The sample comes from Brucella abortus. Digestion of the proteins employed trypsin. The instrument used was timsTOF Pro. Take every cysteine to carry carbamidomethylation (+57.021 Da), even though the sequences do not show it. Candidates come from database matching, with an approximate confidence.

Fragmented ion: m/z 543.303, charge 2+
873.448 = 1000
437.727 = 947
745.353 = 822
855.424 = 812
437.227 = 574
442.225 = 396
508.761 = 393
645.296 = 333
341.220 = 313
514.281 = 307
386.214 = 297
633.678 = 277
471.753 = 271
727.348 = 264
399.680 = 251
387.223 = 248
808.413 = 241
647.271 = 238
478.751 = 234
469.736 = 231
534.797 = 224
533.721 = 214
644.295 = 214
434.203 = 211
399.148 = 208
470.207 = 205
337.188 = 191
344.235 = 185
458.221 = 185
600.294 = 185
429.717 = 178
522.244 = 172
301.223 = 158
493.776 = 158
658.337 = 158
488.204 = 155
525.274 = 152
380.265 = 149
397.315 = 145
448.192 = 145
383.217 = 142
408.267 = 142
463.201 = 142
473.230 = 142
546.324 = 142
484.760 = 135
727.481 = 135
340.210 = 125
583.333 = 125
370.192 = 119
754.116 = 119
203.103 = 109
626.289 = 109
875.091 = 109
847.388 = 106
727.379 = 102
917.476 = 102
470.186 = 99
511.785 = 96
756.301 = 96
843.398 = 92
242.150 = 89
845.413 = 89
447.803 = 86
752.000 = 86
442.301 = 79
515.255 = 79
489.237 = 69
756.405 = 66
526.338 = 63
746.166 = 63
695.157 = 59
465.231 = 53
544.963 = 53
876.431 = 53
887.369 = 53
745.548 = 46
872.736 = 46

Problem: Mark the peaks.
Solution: y4 386.214, y5 515.255, y6 644.295, y7 745.353, y8 873.448, y8++ 437.227, y9++ 493.776, b4 442.301, y6-H2O 626.289, y7-H2O 727.348, y8-H2O 855.424, y9-H2O++ 484.760, parent-NH3++ 534.797

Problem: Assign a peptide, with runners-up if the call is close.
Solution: {"VLKTEEPGGR": "high"}

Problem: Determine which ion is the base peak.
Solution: m/z 873.448: y8, the last 8 residues (KTEEPGGR), charge 1+.

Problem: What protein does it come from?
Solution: Electron transfer flavoprotein subunit beta (etfB, Q57AT3), residues 217 to 226.